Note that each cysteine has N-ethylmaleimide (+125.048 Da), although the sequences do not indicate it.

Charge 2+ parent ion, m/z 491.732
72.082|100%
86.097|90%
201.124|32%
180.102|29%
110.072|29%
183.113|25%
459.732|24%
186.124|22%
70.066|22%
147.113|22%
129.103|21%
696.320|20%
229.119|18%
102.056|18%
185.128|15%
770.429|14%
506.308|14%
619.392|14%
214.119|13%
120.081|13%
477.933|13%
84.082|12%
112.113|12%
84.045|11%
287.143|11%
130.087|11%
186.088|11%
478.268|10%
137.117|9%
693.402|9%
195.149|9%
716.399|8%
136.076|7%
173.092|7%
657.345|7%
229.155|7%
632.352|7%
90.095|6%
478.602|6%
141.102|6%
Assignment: [Acetyl]-IMTDGFEK (0.30) / other (0.70)
Fragment matches:
86.097	imm. L/I
147.113	y1
129.103	y1-H2O
696.320	y6
102.056	imm. E
120.081	imm. F
84.082	imm. K-NH3
84.045	imm. E-H2O
287.143	b2
130.087	y1-NH3

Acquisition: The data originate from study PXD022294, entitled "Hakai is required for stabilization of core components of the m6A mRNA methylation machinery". This sample is of Drosophila melanogaster origin. Proteins were subjected to digestion with trypsin. Fragmentation was carried out by HCD, with Q Exactive Plus as the instrument.